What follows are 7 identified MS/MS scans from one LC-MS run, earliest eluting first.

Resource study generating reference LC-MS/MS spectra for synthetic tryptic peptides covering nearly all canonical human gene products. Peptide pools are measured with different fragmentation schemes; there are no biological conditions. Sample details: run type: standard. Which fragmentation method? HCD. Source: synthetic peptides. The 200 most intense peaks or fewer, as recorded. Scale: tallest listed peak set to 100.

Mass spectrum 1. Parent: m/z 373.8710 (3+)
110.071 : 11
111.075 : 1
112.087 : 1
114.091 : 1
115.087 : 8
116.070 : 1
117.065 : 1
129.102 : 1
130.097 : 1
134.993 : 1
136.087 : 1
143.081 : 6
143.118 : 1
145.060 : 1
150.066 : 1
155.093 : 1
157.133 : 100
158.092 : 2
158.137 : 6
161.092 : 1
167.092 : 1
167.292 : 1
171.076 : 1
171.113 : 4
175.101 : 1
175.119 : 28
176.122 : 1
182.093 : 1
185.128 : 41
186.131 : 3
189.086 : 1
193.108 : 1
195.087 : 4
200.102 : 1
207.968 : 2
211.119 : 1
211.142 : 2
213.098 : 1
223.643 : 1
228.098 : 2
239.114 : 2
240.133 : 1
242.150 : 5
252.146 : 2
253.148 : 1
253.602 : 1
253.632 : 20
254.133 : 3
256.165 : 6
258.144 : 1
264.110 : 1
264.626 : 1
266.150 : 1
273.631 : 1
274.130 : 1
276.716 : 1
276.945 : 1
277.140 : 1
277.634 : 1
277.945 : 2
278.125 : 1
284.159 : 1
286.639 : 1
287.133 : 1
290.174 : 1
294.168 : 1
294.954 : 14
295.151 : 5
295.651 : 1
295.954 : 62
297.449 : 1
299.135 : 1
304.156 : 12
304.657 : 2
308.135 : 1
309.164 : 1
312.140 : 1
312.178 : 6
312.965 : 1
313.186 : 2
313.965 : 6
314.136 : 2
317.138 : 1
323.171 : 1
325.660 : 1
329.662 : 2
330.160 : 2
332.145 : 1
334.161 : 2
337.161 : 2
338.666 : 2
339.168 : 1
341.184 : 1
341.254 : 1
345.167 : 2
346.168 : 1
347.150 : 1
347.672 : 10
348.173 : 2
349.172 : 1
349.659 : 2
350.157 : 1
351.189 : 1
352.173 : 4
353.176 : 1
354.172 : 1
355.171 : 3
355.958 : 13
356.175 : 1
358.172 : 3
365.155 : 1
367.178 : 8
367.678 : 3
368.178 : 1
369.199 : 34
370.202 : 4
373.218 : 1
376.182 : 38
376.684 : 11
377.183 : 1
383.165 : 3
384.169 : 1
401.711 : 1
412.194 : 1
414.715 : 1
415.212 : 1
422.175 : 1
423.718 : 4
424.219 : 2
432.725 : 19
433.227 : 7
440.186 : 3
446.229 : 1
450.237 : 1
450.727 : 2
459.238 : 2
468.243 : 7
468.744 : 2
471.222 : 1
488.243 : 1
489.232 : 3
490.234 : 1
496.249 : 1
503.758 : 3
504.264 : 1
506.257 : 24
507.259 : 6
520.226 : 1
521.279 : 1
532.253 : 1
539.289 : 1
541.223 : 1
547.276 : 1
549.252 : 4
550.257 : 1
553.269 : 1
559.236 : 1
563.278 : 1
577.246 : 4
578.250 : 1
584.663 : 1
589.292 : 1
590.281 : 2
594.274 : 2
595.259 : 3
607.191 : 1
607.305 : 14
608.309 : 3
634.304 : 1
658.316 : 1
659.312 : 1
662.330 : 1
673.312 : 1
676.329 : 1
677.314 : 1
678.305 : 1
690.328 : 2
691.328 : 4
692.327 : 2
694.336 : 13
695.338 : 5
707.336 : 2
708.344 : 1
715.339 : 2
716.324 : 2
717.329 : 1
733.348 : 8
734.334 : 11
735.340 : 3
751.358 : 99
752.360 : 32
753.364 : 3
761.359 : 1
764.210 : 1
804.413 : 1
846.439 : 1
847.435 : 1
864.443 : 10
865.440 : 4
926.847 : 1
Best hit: LAAIGSTHGHR 99%
Modified residues: none | Error: -3.0 ppm | Backbone bonds with an ion: 10 of 10 | Residues the ladder does not order: none
Peak identities: 175.119 [y1]; 312.178 [y2]; 369.199 [y3]; 506.257 [y4]; 253.632 [y4(2+)]; 607.305 [y5]; 304.156 [y5(2+)]; 694.336 [y6]; 347.672 [y6(2+)]; 751.358 [y7]; 376.182 [y7(2+)]; 864.443 [y8]; 432.725 [y8(2+)]; 468.243 [y9(2+)]; 503.758 [y10(2+)]; 185.128 [b2]; 256.165 [b3]; 158.092 [y1-17]; 294.168 [y2-18]; 295.151 [y2-17]; 351.189 [y3-18]; 352.173 [y3-17]; 488.243 [y4-18]; 489.232 [y4-17]; 589.292 [y5-18]; 590.281 [y5-17]; 676.329 [y6-18]; 677.314 [y6-17]; 338.666 [y6-18(2+)]; 733.348 [y7-18]; 734.334 [y7-17]; 367.178 [y7-18(2+)]; 846.439 [y8-18]; 423.718 [y8-18(2+)]; 459.238 [y9-18(2+)]; 157.133 [a2]; 115.087 [int(AA-28)]; 117.065 [int(GS-28)]; 143.081 [int(AA)]; 143.118 [int(IG-28)]; 145.060 [int(GS)]; 161.092 [int(ST-28)]; 167.092 [int(HG-28)]; 171.076 [int(ST-18)]; 171.113 [int(IG)]; 189.086 [int(ST)]; 195.087 [int(HG)]; 211.119 [int(TH-28)]; 239.114 [int(TH)]; 240.133 [int(IGS-18)]; 242.150 [int(AIG)]; 258.144 [int(IGS)]; 313.186 [int(AAIG)]; 332.145 [int(HGH)]; 383.165 [int(GSTH)]; 110.071 [immonium H]; 112.087 [immonium R-17]; 111.075 [immonium H 13C]; 158.137 [a2 13C]; 176.122 [y1 13C]; 186.131 [b2 13C]; 254.133 [y4(2+) 13C]; 304.657 [y5(2+) 13C]; 339.168 [y6-18(2+) 13C]; 348.173 [y6(2+) 13C]; 353.176 [y3-17 13C]; 367.678 [y7-18(2+) 13C]; 368.178 [y7-18(2+) 13C2]; 370.202 [y3 13C]; 376.684 [y7(2+) 13C]; 377.183 [y7(2+) 13C2]; 384.169 [int(GSTH) 13C]; 424.219 [y8-18(2+) 13C]; 433.227 [y8(2+) 13C]; 468.744 [y9(2+) 13C]; 490.234 [y4-17 13C]; 504.264 [y10(2+) 13C]; 507.259 [y4 13C]; 608.309 [y5 13C]; 695.338 [y6 13C]; 735.340 [y7-17 13C]; 752.360 [y7 13C]; 753.364 [y7 13C2]; 847.435 [y8-18 13C]; 865.440 [y8 13C]

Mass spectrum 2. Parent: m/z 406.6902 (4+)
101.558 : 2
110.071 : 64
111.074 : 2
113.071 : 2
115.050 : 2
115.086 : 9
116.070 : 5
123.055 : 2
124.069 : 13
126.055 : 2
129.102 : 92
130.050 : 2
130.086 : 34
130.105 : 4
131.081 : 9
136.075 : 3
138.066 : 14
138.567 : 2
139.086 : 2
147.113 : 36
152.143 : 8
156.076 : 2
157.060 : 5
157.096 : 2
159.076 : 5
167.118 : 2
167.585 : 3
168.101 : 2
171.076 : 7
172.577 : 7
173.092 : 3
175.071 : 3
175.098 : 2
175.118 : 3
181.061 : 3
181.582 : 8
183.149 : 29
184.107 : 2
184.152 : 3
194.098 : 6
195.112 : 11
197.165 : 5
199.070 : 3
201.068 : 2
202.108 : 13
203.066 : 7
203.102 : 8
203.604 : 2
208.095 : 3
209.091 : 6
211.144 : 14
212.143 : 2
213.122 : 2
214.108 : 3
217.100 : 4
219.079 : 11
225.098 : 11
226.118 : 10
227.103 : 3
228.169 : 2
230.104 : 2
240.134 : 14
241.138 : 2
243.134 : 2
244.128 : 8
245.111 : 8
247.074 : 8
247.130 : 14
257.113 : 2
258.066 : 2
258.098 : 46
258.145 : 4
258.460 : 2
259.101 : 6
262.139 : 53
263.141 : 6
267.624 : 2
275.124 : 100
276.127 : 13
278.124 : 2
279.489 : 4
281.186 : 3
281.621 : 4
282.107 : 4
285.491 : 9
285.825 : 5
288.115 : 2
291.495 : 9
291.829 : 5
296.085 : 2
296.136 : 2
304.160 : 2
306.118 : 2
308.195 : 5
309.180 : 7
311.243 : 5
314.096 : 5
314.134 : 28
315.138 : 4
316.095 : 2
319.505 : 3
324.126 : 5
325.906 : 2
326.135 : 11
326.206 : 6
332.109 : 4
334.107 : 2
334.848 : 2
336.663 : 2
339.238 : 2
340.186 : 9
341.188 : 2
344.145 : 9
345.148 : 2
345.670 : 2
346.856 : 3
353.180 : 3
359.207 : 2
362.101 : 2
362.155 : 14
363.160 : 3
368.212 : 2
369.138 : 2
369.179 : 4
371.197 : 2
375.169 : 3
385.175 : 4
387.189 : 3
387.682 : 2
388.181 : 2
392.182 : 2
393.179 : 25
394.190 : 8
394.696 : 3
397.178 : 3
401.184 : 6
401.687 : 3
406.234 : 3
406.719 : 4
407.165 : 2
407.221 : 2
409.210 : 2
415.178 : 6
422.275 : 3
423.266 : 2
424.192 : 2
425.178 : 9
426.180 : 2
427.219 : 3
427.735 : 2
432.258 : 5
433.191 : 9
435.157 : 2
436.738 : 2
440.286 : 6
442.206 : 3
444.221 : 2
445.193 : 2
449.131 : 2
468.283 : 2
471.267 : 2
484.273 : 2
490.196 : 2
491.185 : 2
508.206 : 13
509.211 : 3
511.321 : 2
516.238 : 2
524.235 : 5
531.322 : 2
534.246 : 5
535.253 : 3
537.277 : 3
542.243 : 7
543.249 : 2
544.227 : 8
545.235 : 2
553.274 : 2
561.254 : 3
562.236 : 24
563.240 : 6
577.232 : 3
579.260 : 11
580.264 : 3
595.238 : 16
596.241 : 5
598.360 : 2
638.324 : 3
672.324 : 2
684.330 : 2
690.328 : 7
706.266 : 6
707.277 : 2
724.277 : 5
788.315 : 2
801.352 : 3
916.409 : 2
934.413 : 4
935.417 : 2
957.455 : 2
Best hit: HHSAEKPLESDMDK 99%
Modified residues: none | Error: -2.6 ppm | Backbone bonds with an ion: 11 of 13 | Residues the ladder does not order: P7-L8
Peak identities: 147.113 [y1]; 262.139 [y2]; 393.179 [y3]; 508.206 [y4]; 595.238 [y5]; 724.277 [y6]; 934.413 [y8]; 275.124 [b2]; 138.066 [b2(2+)]; 362.155 [b3]; 181.582 [b3(2+)]; 433.191 [b4]; 217.100 [b4(2+)]; 562.236 [b5]; 281.621 [b5(2+)]; 690.328 [b6]; 345.670 [b6(2+)]; 129.102 [y1-18]; 130.086 [y1-17]; 244.128 [y2-18]; 245.111 [y2-17]; 375.169 [y3-18]; 490.196 [y4-18]; 491.185 [y4-17]; 577.232 [y5-18]; 706.266 [y6-18]; 916.409 [y8-18]; 257.113 [b2-18]; 344.145 [b3-18]; 172.577 [b3-18(2+)]; 415.178 [b4-18]; 208.095 [b4-18(2+)]; 544.227 [b5-18]; 672.324 [b6-18]; 336.663 [b6-18(2+)]; 247.130 [a2]; 131.081 [int(SA-28)]; 159.076 [int(SA)]; 175.071 [int(SD-28)]; 183.149 [int(PL-28)]; 203.066 [int(SD)]; 211.144 [int(PL)]; 219.079 [int(DM-28)]; 225.098 [int(HS)]; 240.134 [int(EK-18)]; 243.134 [int(LE)]; 247.074 [int(DM)]; 258.145 [int(EK)]; 278.124 [int(HSA-18)]; 296.136 [int(HSA)]; 314.096 [int(ESD-18)]; 316.095 [int(SDM-18)]; 332.109 [int(ESD)]; 334.107 [int(SDM)]; 339.238 [int(KPL)]; 340.186 [int(PLE)]; 362.101 [int(DMD)]; 425.178 [int(HSAE)]; 427.219 [int(PLES)]; 445.193 [int(LESD)]; 449.131 [int(SDMD)]; 468.283 [int(EKPL)]; 542.243 [int(PLESD)]; 110.071 [immonium H]; 111.074 [immonium H 13C]; 130.105 [y1-18 13C]; 138.567 [b2(2+) 13C]; 184.152 [int(PL-28) 13C]; 241.138 [int(EK-18) 13C]; 263.141 [y2 13C]; 276.127 [b2 13C]; 341.188 [int(PLE) 13C]; 345.148 [b3-18 13C]; 363.160 [b3 13C]; 426.180 [int(HSAE) 13C]; 509.211 [y4 13C]; 543.249 [int(PLESD) 13C]; 545.235 [b5-18 13C]; 563.240 [b5 13C]; 596.241 [y5 13C]; 935.417 [y8 13C]

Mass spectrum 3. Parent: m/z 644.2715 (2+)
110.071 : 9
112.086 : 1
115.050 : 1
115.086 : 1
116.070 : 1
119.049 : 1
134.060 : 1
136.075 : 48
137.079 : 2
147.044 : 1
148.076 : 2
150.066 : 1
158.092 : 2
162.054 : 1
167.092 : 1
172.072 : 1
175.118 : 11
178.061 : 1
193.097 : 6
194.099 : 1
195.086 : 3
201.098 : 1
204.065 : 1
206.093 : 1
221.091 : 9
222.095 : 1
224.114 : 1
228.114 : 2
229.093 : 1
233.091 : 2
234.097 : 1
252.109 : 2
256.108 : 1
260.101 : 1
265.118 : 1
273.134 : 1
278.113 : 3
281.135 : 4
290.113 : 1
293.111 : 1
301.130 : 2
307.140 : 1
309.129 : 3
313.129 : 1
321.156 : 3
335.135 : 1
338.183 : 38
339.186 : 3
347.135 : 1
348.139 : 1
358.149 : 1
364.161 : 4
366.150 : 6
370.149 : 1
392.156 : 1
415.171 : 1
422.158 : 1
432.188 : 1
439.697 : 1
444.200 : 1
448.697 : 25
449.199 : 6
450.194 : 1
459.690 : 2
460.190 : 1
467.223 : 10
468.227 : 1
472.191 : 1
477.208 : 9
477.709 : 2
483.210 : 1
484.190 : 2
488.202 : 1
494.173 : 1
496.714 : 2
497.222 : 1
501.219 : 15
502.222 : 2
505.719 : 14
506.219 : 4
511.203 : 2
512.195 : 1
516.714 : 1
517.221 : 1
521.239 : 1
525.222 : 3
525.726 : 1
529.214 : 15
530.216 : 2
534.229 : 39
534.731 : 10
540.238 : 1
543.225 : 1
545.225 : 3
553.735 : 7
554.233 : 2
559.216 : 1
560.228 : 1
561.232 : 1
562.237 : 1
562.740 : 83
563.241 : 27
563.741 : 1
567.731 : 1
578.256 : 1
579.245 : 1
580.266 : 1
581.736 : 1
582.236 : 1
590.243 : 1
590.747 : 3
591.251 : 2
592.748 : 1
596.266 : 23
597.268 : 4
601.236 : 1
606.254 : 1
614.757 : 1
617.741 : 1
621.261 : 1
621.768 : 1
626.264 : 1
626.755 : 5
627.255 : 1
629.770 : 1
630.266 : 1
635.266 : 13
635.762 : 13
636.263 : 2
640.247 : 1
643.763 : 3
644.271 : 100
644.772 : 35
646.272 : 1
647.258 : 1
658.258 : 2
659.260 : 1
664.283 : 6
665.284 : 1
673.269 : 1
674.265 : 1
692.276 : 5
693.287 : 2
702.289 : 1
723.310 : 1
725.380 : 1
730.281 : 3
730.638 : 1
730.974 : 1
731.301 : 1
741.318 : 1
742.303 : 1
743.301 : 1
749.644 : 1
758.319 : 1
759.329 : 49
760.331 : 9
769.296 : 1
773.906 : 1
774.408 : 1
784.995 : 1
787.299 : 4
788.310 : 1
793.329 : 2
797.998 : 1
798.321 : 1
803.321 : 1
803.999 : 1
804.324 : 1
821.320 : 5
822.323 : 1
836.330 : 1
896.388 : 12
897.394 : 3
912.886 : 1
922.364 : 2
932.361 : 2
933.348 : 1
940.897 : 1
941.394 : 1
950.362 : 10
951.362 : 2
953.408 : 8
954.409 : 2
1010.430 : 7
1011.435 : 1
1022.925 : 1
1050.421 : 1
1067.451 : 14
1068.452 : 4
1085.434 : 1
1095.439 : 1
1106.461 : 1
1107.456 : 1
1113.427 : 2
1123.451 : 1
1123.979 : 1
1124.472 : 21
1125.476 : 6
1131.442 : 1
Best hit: YGGGGHYEEYR 99%
Modified residues: none | Error: -2.5 ppm | Backbone bonds with an ion: 10 of 10 | Residues the ladder does not order: none
Peak identities: 175.118 [y1]; 338.183 [y2]; 467.223 [y3]; 596.266 [y4]; 759.329 [y5]; 896.388 [y6]; 448.697 [y6(2+)]; 953.408 [y7]; 477.208 [y7(2+)]; 1010.430 [y8]; 505.719 [y8(2+)]; 1067.451 [y9]; 534.229 [y9(2+)]; 1124.472 [y10]; 562.740 [y10(2+)]; 221.091 [b2]; 278.113 [b3]; 335.135 [b4]; 392.156 [b5]; 529.214 [b6]; 692.276 [b7]; 821.320 [b8]; 950.362 [b9]; 1113.427 [b10]; 158.092 [y1-17]; 321.156 [y2-17]; 450.194 [y3-17]; 578.256 [y4-18]; 579.245 [y4-17]; 741.318 [y5-18]; 742.303 [y5-17]; 439.697 [y6-18(2+)]; 496.714 [y8-18(2+)]; 1050.421 [y9-17]; 525.222 [y9-18(2+)]; 1106.461 [y10-18]; 1107.456 [y10-17]; 553.735 [y10-18(2+)]; 260.101 [b3-18]; 511.203 [b6-18]; 256.108 [b6-18(2+)]; 193.097 [a2]; 307.140 [a4]; 364.161 [a5]; 501.219 [a6]; 664.283 [a7]; 793.329 [a8]; 922.364 [a9]; 1085.434 [a10]; 635.266 [p-18(2+)]; 644.271 [p(2+)]; 115.050 [int(GG)]; 167.092 [int(GH-28)]; 172.072 [int(GGG)]; 195.086 [int(GH)]; 229.093 [int(GGGG)]; 252.109 [int(GGH)]; 265.118 [int(YE-28)]; 273.134 [int(HY-28)]; 293.111 [int(YE)]; 301.130 [int(HY)]; 309.129 [int(GGGH)]; 358.149 [int(GHY)]; 415.171 [int(GGHY)]; 559.216 [int(HYEE)]; 110.071 [immonium H]; 112.086 [immonium R-17]; 136.075 [immonium Y]; 137.079 [immonium Y 13C]; 194.099 [a2 13C]; 222.095 [b2 13C]; 339.186 [y2 13C]; 449.199 [y6(2+) 13C]; 468.227 [y3 13C]; 477.709 [y7(2+) 13C]; 502.222 [a6 13C]; 506.219 [y8(2+) 13C]; 525.726 [y9-18(2+) 13C]; 530.216 [b6 13C]; 534.731 [y9(2+) 13C]; 554.233 [y10-18(2+) 13C]; 563.241 [y10(2+) 13C]; 563.741 [y10(2+) 13C2]; 597.268 [y4 13C]; 635.762 [p-18(2+) 13C]; 636.263 [p-18(2+) 13C2]; 644.772 [p(2+) 13C]; 665.284 [a7 13C]; 743.301 [y5-17 13C]; 760.331 [y5 13C]; 822.323 [b8 13C]; 897.394 [y6 13C]; 951.362 [b9 13C]; 954.409 [y7 13C]; 1011.435 [y8 13C]; 1068.452 [y9 13C]; 1125.476 [y10 13C]

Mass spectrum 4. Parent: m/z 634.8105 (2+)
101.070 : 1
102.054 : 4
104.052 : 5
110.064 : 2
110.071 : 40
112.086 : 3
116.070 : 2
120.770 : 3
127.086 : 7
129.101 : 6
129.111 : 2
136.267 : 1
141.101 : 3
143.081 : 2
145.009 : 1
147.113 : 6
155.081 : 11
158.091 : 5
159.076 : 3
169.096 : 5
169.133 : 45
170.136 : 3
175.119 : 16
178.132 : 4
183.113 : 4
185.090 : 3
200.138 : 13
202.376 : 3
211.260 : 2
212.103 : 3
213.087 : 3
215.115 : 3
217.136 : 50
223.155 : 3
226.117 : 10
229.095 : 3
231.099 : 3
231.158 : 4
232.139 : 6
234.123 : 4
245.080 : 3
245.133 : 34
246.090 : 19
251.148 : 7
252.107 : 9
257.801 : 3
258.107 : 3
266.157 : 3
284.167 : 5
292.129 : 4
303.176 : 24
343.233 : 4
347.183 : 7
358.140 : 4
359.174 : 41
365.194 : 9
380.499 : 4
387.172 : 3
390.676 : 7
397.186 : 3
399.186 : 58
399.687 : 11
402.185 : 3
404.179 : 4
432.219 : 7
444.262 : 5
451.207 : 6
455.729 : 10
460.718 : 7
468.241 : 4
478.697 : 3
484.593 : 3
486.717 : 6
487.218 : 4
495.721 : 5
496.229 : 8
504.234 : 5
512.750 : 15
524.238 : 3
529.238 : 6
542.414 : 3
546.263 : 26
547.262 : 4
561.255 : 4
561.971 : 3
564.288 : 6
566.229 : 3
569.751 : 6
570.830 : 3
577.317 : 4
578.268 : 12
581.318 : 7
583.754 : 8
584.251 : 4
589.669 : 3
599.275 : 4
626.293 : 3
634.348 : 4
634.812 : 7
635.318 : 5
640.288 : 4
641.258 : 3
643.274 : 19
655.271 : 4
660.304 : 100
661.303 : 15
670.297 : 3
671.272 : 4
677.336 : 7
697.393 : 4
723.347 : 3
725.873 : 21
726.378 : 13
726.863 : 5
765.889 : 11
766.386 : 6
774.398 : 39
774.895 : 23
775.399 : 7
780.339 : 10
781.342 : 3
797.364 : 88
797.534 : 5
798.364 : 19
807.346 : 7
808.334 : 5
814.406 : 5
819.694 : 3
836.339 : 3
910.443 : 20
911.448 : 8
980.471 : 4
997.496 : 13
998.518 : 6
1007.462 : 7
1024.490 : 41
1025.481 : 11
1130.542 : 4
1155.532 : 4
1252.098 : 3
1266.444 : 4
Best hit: LMNLHNNEAGR 99%
Modified residues: none | Error: -2.1 ppm | Backbone bonds with an ion: 10 of 10 | Residues the ladder does not order: none
Peak identities: 175.119 [y1]; 232.139 [y2]; 303.176 [y3]; 432.219 [y4]; 546.263 [y5]; 660.304 [y6]; 797.364 [y7]; 399.186 [y7(2+)]; 910.443 [y8]; 455.729 [y8(2+)]; 1024.490 [y9]; 512.750 [y9(2+)]; 1155.532 [y10]; 578.268 [y10(2+)]; 245.133 [b2]; 359.174 [b3]; 158.091 [y1-17]; 215.115 [y2-17]; 529.238 [y5-17]; 643.274 [y6-17]; 780.339 [y7-17]; 390.676 [y7-17(2+)]; 1007.462 [y9-17]; 504.234 [y9-17(2+)]; 569.751 [y10-17(2+)]; 217.136 [a2]; 626.293 [p-17(2+)]; 634.812 [p(2+)]; 223.155 [int(LH-28)]; 229.095 [int(NN)]; 246.090 [int(MN)]; 251.148 [int(LH)]; 252.107 [int(HN)]; 258.107 [int(EAG)]; 365.194 [int(NLH)]; 496.229 [int(MNLH)]; 102.054 [immonium E]; 104.052 [immonium M]; 110.071 [immonium H]; 112.086 [immonium R-17]; 399.687 [y7(2+) 13C]; 547.262 [y5 13C]; 635.318 [p(2+) 13C]; 661.303 [y6 13C]; 781.342 [y7-17 13C]; 798.364 [y7 13C]; 911.448 [y8 13C]

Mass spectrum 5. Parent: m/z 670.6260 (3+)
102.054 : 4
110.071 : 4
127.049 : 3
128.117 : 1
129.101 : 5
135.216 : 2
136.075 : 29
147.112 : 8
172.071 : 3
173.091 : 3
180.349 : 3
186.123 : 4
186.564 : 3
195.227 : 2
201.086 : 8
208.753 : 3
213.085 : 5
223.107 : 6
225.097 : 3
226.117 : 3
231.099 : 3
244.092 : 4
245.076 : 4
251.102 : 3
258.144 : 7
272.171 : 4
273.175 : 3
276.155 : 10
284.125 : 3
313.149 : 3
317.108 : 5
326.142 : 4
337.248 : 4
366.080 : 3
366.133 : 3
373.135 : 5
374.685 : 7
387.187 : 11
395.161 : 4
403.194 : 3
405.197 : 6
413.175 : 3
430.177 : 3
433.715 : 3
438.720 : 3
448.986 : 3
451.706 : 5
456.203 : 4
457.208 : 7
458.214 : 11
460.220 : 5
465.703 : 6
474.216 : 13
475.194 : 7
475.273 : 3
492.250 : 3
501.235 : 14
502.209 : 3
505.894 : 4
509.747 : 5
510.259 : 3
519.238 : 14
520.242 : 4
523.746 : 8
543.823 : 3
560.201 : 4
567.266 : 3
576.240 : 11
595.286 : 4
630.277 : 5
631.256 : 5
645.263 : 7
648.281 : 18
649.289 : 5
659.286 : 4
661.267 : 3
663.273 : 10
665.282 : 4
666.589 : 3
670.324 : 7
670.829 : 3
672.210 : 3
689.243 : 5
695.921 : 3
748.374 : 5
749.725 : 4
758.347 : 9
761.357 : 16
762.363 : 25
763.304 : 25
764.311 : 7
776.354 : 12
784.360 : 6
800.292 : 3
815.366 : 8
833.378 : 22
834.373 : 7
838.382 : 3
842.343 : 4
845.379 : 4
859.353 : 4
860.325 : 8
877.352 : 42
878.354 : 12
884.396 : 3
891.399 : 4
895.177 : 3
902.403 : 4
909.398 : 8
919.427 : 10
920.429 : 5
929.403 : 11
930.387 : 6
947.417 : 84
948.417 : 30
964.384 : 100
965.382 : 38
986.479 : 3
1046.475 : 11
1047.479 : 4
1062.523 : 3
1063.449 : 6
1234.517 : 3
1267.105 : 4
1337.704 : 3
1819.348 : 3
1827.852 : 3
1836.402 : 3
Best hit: YSSHTSLGNVSNDENEEK 99%
Modified residues: none | Error: -2.4 ppm | Backbone bonds with an ion: 15 of 17 | Residues the ladder does not order: Y1-S2, S3-H4
Peak identities: 147.112 [y1]; 276.155 [y2]; 405.197 [y3]; 519.238 [y4]; 648.281 [y5]; 763.304 [y6]; 877.352 [y7]; 964.384 [y8]; 1063.449 [y9]; 1234.517 [y11]; 251.102 [b2]; 475.194 [b4]; 576.240 [b5]; 663.273 [b6]; 776.354 [b7]; 833.378 [b8]; 947.417 [b9]; 474.216 [b9(2+)]; 1046.475 [b10]; 523.746 [b10(2+)]; 567.266 [b11(2+)]; 129.101 [y1-18]; 258.144 [y2-18]; 387.187 [y3-18]; 501.235 [y4-18]; 502.209 [y4-17]; 630.277 [y5-18]; 631.256 [y5-17]; 859.353 [y7-18]; 860.325 [y7-17]; 430.177 [y7-18(2+)]; 645.263 [b6-18]; 758.347 [b7-18]; 815.366 [b8-18]; 929.403 [b9-18]; 930.387 [b9-17]; 465.703 [b9-17(2+)]; 223.107 [a2]; 919.427 [a9]; 172.071 [int(GN)]; 225.097 [int(SH)]; 244.092 [int(EN)]; 245.076 [int(DE)]; 317.108 [int(SND)]; 373.135 [int(ENE)]; 413.175 [int(SSHT)]; 102.054 [immonium E]; 110.071 [immonium H]; 136.075 [immonium Y]; 520.242 [y4 13C]; 649.289 [y5 13C]; 764.311 [y6 13C]; 878.354 [y7 13C]; 920.429 [a9 13C]; 948.417 [b9 13C]; 965.382 [y8 13C]; 1047.479 [b10 13C]

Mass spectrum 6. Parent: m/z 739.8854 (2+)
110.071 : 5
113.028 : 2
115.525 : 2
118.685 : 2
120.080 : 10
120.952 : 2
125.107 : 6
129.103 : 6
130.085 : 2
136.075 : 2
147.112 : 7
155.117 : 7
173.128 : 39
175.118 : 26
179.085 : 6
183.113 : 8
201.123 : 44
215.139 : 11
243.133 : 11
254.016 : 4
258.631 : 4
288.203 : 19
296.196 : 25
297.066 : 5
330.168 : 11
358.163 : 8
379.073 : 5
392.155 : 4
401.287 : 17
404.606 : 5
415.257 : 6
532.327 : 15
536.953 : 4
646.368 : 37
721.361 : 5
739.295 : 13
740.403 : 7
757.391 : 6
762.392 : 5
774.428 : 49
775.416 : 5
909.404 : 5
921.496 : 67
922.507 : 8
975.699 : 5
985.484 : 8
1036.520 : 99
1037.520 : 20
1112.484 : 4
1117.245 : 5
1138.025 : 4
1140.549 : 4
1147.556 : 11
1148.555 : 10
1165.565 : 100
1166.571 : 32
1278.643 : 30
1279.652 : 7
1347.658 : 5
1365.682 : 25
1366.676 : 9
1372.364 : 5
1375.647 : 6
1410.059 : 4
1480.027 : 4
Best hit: LSLEDFQNMILR 99%
Modified residues: none | Error: -2.5 ppm | Backbone bonds with an ion: 11 of 11 | Residues the ladder does not order: none
Peak identities: 175.118 [y1]; 288.203 [y2]; 401.287 [y3]; 532.327 [y4]; 646.368 [y5]; 774.428 [y6]; 921.496 [y7]; 1036.520 [y8]; 1165.565 [y9]; 1278.643 [y10]; 1365.682 [y11]; 201.123 [b2]; 1147.556 [y9-18]; 1347.658 [y11-18]; 183.113 [b2-18]; 296.196 [b3-18]; 173.128 [a2]; 215.139 [int(LE-28)]; 243.133 [int(LE)]; 330.168 [int(SLE)]; 358.163 [int(LED)]; 120.080 [immonium F]; 922.507 [y7 13C]; 1037.520 [y8 13C]; 1148.555 [y9-18 13C]; 1166.571 [y9 13C]; 1279.652 [y10 13C]; 1366.676 [y11 13C]

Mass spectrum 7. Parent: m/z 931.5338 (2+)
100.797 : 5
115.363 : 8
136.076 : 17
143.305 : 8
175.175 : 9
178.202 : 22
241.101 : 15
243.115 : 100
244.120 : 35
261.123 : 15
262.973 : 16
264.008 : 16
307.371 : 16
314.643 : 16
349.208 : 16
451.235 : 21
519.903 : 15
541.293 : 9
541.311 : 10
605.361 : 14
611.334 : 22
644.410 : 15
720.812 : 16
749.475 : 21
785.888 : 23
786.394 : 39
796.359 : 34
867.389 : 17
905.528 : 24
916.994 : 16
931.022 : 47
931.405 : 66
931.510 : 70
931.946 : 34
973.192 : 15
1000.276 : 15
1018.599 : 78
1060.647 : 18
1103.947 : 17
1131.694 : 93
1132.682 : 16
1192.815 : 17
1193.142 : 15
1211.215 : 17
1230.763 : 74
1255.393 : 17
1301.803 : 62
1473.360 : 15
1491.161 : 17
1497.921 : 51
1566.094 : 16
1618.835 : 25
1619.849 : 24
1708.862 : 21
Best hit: YSNPVAVIITQLTITTK 90%
Modified residues: none | Error: -1.6 ppm | Backbone bonds with an ion: 7 of 16 | Residues the ladder does not order: Y1-N3, P4-V5, T10-I14, T15-K17
Peak identities: 349.208 [y3]; 905.528 [y8]; 1018.599 [y9]; 1131.694 [y10]; 1230.763 [y11]; 1301.803 [y12]; 1497.921 [y14]; 136.076 [immonium Y]